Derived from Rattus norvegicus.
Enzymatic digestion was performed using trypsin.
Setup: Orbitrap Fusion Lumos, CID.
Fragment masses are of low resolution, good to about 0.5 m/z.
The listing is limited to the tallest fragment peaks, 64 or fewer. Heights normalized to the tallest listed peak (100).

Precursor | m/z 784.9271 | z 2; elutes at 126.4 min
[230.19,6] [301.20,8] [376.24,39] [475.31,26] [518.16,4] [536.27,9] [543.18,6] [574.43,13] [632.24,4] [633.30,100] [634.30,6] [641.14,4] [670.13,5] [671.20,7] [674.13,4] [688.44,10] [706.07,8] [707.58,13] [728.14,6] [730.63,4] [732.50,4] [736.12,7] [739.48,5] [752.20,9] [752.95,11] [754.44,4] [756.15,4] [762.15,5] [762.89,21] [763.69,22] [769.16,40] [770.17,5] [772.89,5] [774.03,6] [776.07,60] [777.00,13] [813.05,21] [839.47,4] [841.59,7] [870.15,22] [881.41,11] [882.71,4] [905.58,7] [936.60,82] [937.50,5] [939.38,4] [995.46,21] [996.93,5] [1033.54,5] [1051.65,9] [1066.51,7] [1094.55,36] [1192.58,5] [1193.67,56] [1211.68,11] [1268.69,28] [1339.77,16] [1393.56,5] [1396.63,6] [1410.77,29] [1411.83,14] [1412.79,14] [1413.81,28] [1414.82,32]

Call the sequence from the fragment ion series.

The neutral mass is 1567.840 Da for the 2+ precursor at m/z 784.9271.

y series from the C-terminal end, starting value H2O + H+ (19.018):
y1 376.24: +357.22 = K(+229.16)
y2 475.31: +99.07 = V
y3 574.43: +99.12 = V
y4 688.44: +114.01 = N
y6 936.60: +248.16 = a mass that would fit F + T, or M(+15.99) + T
y7 1051.65: +115.05 = D
y8 1211.68: +160.03 = C(+57.02)
y9 1268.69: +57.01 = G
From the final y ion to the whole peptide (MH+): 300.16 = A with the terminal +229.16

b-ion series, N-terminus onward, starting at 1.007 (a proton):
b1 301.20: +300.19 = A with the terminal +229.16
b3 518.16: +216.96 = a mass that would fit C(+57.02) + G
b4 633.30: +115.14 = D
b6 881.41: +248.11 = a mass that would fit F + T, or M(+15.99) + T
b7 995.46: +114.05 = N
b8 1094.55: +99.09 = V
b9 1193.67: +99.12 = V
From the last b ion to the whole peptide (MH+ - H2O): 357.17 = K(+229.16)

Reading, N- to C-terminus: [TMT6plex]-AGC[Carbamidomethyl]D[gap 248.11]NVVK[TMT6plex] (unresolved stretches are given as masses).

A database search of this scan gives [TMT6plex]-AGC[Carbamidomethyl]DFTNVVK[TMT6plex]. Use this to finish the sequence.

248.11: FT, 248.116 by calculation
The peptide's calculated mass is 1567.843 Da.

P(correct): 0.99
Annotated peaks:
| m/z | ion |
|---|---|
| 376.24 | y1 |
| 475.31 | y2 |
| 574.43 | y3 |
| 688.44 | y4 |
| 936.60 | y6 |
| 1051.65 | y7 |
| 1211.68 | y8 |
| 1268.69 | y9 |
| 301.20 | b1 |
| 518.16 | b3 |
| 633.30 | b4 |
| 881.41 | b6 |
| 995.46 | b7 |
| 1094.55 | b8 |
| 1193.67 | b9 |
| 1033.54 | y7-H2O |
| 1066.51 | a8 |
| 776.07 | parent-H2O++ |
| 634.30 | b4 isotope |
| 937.50 | y6 isotope |